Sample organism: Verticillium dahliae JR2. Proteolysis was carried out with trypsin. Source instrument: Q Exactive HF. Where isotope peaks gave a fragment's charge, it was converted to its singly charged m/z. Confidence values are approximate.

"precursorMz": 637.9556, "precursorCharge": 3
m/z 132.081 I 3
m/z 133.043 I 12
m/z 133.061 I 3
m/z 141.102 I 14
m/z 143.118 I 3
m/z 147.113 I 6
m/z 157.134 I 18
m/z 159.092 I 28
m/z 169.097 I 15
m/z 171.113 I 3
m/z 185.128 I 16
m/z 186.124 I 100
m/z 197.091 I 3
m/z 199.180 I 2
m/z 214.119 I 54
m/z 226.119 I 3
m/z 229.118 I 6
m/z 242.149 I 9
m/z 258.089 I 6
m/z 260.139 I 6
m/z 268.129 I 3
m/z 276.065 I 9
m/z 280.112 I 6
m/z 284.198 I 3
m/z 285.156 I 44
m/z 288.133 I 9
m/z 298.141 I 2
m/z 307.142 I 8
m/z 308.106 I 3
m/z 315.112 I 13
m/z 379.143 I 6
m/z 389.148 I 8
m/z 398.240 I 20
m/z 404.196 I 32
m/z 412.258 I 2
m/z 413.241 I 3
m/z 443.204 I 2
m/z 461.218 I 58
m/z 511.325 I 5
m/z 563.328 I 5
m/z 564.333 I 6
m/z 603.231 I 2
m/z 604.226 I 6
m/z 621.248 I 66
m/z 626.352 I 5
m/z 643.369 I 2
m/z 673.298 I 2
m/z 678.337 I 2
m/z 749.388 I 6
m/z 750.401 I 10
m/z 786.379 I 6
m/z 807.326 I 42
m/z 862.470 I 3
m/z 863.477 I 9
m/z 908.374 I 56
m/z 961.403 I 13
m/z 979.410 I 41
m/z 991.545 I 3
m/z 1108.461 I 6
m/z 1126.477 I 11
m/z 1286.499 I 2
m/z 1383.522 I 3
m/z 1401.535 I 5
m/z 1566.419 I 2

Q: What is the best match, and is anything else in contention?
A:
#1 NVAILDC(+57.02)FATWC(+57.02)GPC(+57.02)K (0.99)

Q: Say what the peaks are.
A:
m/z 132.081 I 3 ?
m/z 133.043 I 12 Imm-C(cam)
m/z 133.061 I 3 ?
m/z 141.102 I 14 ?
m/z 143.118 I 3 VA-CO internal
m/z 147.113 I 6 y1
m/z 157.134 I 18 AI-CO internal
m/z 159.092 I 28 Imm-W
m/z 169.097 I 15 ?
m/z 171.113 I 3 VA internal
m/z 185.128 I 16 AI internal
m/z 186.124 I 100 a2
m/z 197.091 I 3 b2-NH3
m/z 199.180 I 2 ?
m/z 214.119 I 54 b2
m/z 226.119 I 3 ?
m/z 229.118 I 6 LD internal
m/z 242.149 I 9 ?
m/z 258.089 I 6 PC(+57.02) internal
m/z 260.139 I 6 TW-CO internal
m/z 268.129 I 3 b3-NH3
m/z 276.065 I 9 DC(+57.02) internal
m/z 280.112 I 6 C(+57.02)F-CO internal
m/z 284.198 I 3 VAI internal
m/z 285.156 I 44 b3
m/z 288.133 I 9 TW internal
m/z 298.141 I 2 ?
m/z 307.142 I 8 y2
m/z 308.106 I 3 C(+57.02)F internal
m/z 315.112 I 13 C(+57.02)GP internal
m/z 379.143 I 6 C(+57.02)FA internal
m/z 389.148 I 8 LDC(+57.02) internal
m/z 398.240 I 20 b4
m/z 404.196 I 32 y3
m/z 412.258 I 2 ?
m/z 413.241 I 3 AILD internal
m/z 443.204 I 2 y4-H2O
m/z 461.218 I 58 y4
m/z 511.325 I 5 b5
m/z 563.328 I 5 ?
m/z 564.333 I 6 ?
m/z 603.231 I 2 ?
m/z 604.226 I 6 y5-NH3
m/z 621.248 I 66 y5
m/z 626.352 I 5 b6
m/z 643.369 I 2 ?
m/z 673.298 I 2 ?
m/z 678.337 I 2 ?
m/z 749.388 I 6 ?
m/z 750.401 I 10 ?
m/z 786.379 I 6 b7
m/z 807.326 I 42 y6
m/z 862.470 I 3 ?
m/z 863.477 I 9 ?
m/z 908.374 I 56 y7
m/z 961.403 I 13 y8-H2O
m/z 979.410 I 41 y8
m/z 991.545 I 3 ?
m/z 1108.461 I 6 y9-H2O
m/z 1126.477 I 11 y9
m/z 1286.499 I 2 y10
m/z 1383.522 I 3 y11-H2O
m/z 1401.535 I 5 y11
m/z 1566.419 I 2 ?

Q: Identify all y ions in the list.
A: y1, y2, y3, y4, y5, y6, y7, y8, y9, y10 and y11.

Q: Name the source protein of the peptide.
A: Thioredoxin domain-containing protein (BJF96_g6890, A0A2J8CVA9), residues 33 to 48.

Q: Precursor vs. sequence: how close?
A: The calculated m/z equals 637.9565; accordingly, the error equals -1.5 ppm.

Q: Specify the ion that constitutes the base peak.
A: m/z 186.124 = a2; the first 2 residues (NV), charge 1+, minus CO.